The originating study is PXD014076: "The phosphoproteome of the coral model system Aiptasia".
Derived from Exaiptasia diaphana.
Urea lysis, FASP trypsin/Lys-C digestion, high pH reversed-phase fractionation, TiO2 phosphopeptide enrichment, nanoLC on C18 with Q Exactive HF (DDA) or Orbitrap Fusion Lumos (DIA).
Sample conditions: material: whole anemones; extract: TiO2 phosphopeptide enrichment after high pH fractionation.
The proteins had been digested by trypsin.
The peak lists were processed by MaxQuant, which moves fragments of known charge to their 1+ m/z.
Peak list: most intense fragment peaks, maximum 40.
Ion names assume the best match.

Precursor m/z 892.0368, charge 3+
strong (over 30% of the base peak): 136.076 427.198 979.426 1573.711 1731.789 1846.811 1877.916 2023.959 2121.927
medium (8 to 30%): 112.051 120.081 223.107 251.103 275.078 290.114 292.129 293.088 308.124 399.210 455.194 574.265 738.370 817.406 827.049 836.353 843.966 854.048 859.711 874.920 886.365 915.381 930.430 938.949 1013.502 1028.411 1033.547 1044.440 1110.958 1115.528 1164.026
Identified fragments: y_3 = 399.210, y_14++ = 836.353, y_16++ = 915.381, b_2 = 251.103, b_3 = 308.124, b_4 = 455.194, y_14-H3PO4 = 1573.711, y_16-H3PO4 = 1731.789, y_17-H3PO4 = 1846.811, y_18-NH3++ = 1028.411, y_19-H3PO4 = 2121.927, b_3-H2O = 290.114, a_2 = 223.107, a_4 = 427.198, parent-NH3+++ = 886.365, internal SGF = 292.129, imm F = 120.081, imm Y = 136.076
Candidate: YSGFFQDGTPLTGS[Phospho]RAS[Phospho]DLDHSR
Certainty: 0.45
Not ruled out: YSGFFQDGTPLT[Phospho]GSRAS[Phospho]DLDHSR - 0.25; YSGFFQDGTPLT[Phospho]GS[Phospho]RASDLDHSR - 0.15
Precursor neutral mass: 2673.089 Da